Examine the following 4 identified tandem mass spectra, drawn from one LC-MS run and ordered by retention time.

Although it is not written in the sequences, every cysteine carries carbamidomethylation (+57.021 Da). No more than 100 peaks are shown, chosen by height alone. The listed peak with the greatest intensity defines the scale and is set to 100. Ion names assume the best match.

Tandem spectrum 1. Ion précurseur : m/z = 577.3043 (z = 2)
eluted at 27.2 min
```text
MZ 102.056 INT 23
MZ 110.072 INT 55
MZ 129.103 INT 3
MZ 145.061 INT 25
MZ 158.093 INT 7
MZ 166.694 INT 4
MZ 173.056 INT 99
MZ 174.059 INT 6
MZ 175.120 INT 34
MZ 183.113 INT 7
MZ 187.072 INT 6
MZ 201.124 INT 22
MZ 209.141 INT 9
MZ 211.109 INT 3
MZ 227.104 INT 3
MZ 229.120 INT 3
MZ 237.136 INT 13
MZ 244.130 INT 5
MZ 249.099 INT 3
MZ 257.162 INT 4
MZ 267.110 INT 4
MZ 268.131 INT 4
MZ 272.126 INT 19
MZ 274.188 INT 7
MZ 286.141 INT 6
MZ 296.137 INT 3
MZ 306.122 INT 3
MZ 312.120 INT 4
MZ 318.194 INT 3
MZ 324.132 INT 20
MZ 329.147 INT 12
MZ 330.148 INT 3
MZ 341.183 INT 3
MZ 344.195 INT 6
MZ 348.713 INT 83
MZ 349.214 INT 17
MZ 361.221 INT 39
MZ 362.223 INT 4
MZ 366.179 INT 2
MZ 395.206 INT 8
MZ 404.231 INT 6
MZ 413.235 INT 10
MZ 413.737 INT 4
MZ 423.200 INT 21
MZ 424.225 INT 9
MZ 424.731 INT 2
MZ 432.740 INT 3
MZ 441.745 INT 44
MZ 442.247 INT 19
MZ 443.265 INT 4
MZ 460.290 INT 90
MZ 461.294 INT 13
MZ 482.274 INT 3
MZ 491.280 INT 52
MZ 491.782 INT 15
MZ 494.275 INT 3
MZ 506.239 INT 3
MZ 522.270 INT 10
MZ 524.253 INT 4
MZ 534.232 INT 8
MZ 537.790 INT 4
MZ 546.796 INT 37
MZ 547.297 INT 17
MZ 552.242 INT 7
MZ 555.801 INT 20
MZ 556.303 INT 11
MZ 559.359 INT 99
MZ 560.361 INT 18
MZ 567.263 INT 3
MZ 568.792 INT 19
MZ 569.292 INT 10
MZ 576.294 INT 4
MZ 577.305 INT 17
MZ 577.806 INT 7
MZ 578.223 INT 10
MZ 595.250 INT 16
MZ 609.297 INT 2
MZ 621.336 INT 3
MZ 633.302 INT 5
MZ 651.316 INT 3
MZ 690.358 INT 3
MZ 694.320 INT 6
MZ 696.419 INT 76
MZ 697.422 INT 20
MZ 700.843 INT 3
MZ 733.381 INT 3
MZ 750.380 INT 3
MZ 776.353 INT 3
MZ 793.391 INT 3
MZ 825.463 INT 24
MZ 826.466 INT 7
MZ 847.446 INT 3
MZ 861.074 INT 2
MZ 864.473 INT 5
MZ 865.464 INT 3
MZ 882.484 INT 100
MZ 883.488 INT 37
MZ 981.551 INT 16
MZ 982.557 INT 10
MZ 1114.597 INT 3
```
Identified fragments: 882.48 -> y8, 173.06 -> b1, 559.36 -> y5, 460.29 -> y4, 348.71 -> y6^2+, 696.42 -> y6, 110.07 -> imm(H), 491.28 -> y9^2+, 441.75 -> y8^2+, 361.22 -> y3, 883.49 -> y8 isotope, 175.12 -> y1, 145.06 -> a1, 825.46 -> y7, 102.06 -> imm(E), 423.20 -> int(VGEH), 324.13 -> int(GEH), 697.42 -> y6 isotope, 568.79 -> parent-NH3^2+, 442.25 -> y8^2+ isotope, 272.13 -> b2, 560.36 -> y5 isotope, 349.21 -> y6^2+ isotope, 577.31 -> parent^2+, 981.55 -> y9, 595.25 -> b5, 491.78 -> y9^2+ isotope, 237.14 -> int(HV), 461.29 -> y4 isotope, 329.15 -> b3, 413.24 -> y7^2+, 569.29 -> parent-NH3^2+ isotope, 982.56 -> y9 isotope, 209.14 -> int(HV-CO), 577.81 -> parent^2+ isotope, 158.09 -> y1-NH3, 826.47 -> y7 isotope, 274.19 -> y2, 286.14 -> int(VGE), 174.06 -> b1 isotope, 404.23 -> y7-H2O^2+, 344.20 -> y3-NH3, 187.07 -> int(GE), 694.32 -> b6, 864.47 -> y8-H2O, 244.13 -> a2, 257.16 -> y2-NH3, 443.27 -> y4-NH3, 413.74 -> y7^2+ isotope, 267.11 -> int(EH), 362.22 -> y3 isotope, 268.13 -> int(VGE-H2O), 249.10 -> int(EH-H2O), 482.27 -> y9-H2O^2+, 306.12 -> int(GEH-H2O), 330.15 -> b3 isotope, 793.39 -> b7, 432.74 -> y8-H2O^2+, 865.46 -> y8-NH3, 366.18 -> int(EHV)
Possible peptides: {"[Carbamyl]-EVGEHVVSVR": "99%"}

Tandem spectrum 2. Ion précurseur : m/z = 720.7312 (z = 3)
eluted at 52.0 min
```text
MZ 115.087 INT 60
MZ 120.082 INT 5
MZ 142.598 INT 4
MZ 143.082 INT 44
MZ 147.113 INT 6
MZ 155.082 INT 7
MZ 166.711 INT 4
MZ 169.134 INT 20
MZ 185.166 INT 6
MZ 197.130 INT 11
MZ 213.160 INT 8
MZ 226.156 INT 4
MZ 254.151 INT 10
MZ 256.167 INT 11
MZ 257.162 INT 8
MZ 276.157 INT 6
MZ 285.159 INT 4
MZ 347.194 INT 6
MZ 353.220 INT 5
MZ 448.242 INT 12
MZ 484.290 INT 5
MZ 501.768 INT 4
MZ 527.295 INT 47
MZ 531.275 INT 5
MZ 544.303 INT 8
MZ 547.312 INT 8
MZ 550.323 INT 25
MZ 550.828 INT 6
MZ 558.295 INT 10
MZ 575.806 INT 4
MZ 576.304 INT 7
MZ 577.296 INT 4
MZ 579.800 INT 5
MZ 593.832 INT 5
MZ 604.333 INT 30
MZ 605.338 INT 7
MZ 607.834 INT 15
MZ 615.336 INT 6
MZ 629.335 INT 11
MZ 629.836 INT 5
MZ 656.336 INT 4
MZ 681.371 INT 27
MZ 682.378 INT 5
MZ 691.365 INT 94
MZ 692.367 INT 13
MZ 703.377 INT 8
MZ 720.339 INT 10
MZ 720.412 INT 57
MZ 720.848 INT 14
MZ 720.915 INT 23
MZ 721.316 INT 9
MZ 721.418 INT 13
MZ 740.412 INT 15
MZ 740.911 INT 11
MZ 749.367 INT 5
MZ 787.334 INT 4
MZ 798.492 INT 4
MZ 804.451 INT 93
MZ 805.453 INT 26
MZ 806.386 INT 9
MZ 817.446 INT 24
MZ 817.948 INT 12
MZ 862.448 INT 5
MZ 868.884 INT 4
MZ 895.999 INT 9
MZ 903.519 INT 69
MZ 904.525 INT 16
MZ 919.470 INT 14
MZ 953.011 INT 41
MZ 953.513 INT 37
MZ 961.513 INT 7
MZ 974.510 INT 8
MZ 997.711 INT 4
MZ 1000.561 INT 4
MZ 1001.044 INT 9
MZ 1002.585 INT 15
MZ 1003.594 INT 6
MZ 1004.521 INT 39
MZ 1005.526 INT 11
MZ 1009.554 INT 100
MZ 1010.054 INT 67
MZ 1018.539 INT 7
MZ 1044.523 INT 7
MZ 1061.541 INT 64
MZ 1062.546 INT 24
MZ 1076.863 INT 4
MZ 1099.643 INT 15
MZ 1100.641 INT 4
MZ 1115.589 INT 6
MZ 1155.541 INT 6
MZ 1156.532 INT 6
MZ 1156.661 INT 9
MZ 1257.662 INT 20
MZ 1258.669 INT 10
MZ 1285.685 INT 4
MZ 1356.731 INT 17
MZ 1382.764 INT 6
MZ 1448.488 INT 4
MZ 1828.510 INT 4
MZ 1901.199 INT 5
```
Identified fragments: 1009.55 -> y20^2+, 691.37 -> y7, 804.45 -> y8, 903.52 -> y9, 1010.05 -> y20^2+ isotope, 1061.54 -> b10, 115.09 -> a1, 527.30 -> b4, 143.08 -> b1, 953.01 -> y19^2+, 1004.52 -> b9, 953.51 -> y19^2+ isotope, 604.33 -> y6, 681.37 -> b6, 805.45 -> y8 isotope, 550.32 -> y11^2+, 1062.55 -> b10 isotope, 817.45 -> y17^2+, 1257.66 -> b12, 169.13 -> int(PV-CO), 1356.73 -> b13, 904.53 -> y9 isotope, 1002.59 -> y10, 740.41 -> y15^2+, 1099.64 -> y11, 692.37 -> y7 isotope, 448.24 -> y4, 817.95 -> y17^2+ isotope, 256.17 -> b2, 740.91 -> y15^2+ isotope, 1005.53 -> b9 isotope, 629.34 -> b12^2+, 197.13 -> int(PV), 1258.67 -> b12 isotope, 254.15 -> int(GPV), 1156.66 -> y12, 1001.04 -> y20-NH3^2+, 213.16 -> int(VI), 547.31 -> y5, 605.34 -> y6 isotope, 155.08 -> int(PG), 1044.52 -> b10-NH3, 185.17 -> int(VI-CO), 550.83 -> y11^2+ isotope, 347.19 -> y3, 1382.76 -> y14, 276.16 -> y2, 147.11 -> y1, 1003.59 -> y10 isotope, 629.84 -> b12^2+ isotope, 531.28 -> b10^2+, 353.22 -> int(GPVV), 682.38 -> b6 isotope, 579.80 -> b11^2+, 1100.64 -> y11 isotope, 577.30 -> int(PPEGPV)
Possible peptides: {"[Carbamyl]-VLDRPGPPEGPVVISGVTAEK": "99%"}

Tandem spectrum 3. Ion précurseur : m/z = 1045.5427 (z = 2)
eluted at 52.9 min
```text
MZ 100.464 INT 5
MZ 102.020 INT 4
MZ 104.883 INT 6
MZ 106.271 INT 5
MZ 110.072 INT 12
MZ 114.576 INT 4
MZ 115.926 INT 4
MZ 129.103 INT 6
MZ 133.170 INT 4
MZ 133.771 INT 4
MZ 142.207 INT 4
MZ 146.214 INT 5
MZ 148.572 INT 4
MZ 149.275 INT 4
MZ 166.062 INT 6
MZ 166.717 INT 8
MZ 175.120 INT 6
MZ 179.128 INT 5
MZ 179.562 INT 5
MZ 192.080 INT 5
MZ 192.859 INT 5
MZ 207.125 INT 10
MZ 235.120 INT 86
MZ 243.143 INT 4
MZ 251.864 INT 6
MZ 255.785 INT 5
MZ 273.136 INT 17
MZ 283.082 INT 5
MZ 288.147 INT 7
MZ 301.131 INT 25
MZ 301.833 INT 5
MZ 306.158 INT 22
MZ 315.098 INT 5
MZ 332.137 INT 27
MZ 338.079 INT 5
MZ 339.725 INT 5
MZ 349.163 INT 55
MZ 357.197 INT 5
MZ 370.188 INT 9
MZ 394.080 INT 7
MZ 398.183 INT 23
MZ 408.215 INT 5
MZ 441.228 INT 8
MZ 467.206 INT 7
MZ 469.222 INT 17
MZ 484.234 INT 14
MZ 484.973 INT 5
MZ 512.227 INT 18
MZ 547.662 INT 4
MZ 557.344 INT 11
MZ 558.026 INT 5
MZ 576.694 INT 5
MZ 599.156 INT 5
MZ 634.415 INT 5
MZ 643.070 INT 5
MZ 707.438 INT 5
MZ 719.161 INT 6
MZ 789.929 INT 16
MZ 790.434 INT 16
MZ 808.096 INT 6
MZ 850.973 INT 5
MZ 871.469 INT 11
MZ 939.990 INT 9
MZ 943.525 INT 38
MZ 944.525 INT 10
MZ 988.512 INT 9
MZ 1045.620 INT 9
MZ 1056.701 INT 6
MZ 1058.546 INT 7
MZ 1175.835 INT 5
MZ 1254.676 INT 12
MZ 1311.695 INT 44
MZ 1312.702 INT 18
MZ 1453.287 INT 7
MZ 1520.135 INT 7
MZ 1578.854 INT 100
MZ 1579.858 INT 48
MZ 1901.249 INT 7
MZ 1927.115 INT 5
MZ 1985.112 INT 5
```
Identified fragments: 1578.85 -> y16, 235.12 -> int(PH), 349.16 -> b3, 1579.86 -> y16 isotope, 1311.70 -> y13, 943.53 -> y9, 301.13 -> int(HY), 398.18 -> int(PHY), 1312.70 -> y13 isotope, 512.23 -> b4, 273.14 -> int(HY-CO), 789.93 -> y16^2+, 790.43 -> y16^2+ isotope, 484.23 -> a4, 110.07 -> imm(H), 1254.68 -> y12, 871.47 -> y17^2+, 557.34 -> y5, 207.13 -> int(PH-CO), 944.53 -> y9 isotope, 988.51 -> y19^2+, 939.99 -> y18^2+, 1058.55 -> y10, 175.12 -> y1
Possible peptides: {"[Carbamyl]-APHYPGIGPVDESGIPTAIR": "99%"}

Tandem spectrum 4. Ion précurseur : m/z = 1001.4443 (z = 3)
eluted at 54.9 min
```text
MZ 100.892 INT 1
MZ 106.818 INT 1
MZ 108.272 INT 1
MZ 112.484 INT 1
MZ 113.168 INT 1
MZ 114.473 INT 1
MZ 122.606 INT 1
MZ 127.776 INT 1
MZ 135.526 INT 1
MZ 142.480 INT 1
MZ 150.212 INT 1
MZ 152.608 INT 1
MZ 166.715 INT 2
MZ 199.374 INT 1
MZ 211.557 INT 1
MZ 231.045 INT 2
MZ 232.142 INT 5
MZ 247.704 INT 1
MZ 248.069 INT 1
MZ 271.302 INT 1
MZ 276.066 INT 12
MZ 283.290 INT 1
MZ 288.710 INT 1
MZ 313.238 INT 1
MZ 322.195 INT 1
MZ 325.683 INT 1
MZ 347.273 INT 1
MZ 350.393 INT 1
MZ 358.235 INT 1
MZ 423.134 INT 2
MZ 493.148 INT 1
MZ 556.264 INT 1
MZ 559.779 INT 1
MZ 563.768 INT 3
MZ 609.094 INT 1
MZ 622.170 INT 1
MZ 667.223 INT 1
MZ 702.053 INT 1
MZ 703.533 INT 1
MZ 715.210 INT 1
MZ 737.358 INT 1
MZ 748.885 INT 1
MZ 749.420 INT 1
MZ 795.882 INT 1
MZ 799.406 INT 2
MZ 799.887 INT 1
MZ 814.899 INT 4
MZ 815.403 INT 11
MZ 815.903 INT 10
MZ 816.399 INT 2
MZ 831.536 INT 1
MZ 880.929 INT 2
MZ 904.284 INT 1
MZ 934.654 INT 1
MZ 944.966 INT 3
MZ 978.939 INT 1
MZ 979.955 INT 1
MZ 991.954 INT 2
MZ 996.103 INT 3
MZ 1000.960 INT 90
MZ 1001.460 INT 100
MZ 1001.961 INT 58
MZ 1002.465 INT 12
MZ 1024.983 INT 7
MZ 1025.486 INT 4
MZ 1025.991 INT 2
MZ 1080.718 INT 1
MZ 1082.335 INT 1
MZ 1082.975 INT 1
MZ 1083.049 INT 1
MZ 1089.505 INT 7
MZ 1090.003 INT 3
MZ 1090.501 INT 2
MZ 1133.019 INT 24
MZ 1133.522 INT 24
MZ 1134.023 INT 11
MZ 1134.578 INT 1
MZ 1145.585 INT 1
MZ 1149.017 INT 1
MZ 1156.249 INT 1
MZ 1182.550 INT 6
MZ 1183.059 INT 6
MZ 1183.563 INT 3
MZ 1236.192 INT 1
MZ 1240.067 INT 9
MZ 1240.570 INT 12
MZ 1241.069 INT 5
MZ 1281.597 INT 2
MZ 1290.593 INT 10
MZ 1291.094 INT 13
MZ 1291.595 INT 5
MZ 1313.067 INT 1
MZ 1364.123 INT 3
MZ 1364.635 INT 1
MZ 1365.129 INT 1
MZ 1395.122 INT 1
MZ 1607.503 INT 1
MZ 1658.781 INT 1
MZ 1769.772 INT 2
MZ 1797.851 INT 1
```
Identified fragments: 1133.52 -> y19^2+ isotope, 1133.02 -> y19^2+, 1291.09 -> y22^2+ isotope, 1240.57 -> y21^2+ isotope, 276.07 -> b2, 1134.02 -> y19^2+ 2nd isotope, 1290.59 -> y22^2+, 1240.07 -> y21^2+, 1089.51 -> y18^2+, 1024.98 -> y17^2+, 1182.55 -> y20^2+, 1183.06 -> y20^2+ isotope, 1291.60 -> y22^2+ 2nd isotope, 1241.07 -> y21^2+ 2nd isotope, 1025.49 -> y17^2+ isotope, 563.77 -> y9^2+, 944.97 -> y16^2+, 1183.56 -> y20^2+ 2nd isotope, 1090.00 -> y18^2+ isotope, 1364.12 -> y23^2+, 1025.99 -> y17^2+ 2nd isotope, 423.13 -> b3, 1090.50 -> y18^2+ 2nd isotope, 799.41 -> y14^2+, 880.93 -> y15^2+, 1281.60 -> y22-H2O^2+, 748.89 -> y13^2+, 248.07 -> a2, 1365.13 -> y23^2+ 2nd isotope, 1364.64 -> y23^2+ isotope
Possible peptides: {"CN[Deamidated]FTDVSECQYTVTGLSPGDRYEFR": "99%"}

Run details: Sample origin: Homo sapiens. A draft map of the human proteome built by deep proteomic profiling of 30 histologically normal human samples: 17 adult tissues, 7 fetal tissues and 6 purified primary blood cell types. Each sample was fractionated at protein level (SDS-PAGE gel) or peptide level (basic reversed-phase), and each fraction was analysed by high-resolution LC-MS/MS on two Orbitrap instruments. The sample: clinical group: histologically normal; time: adult; material: heart; extract: basic reversed-phase peptide fractionation; method: basic reversed-phase fractionation, LTQ Orbitrap Velos; fraction: 12. The enzyme used for digestion was trypsin. Spectra were acquired by HCD fragmentation.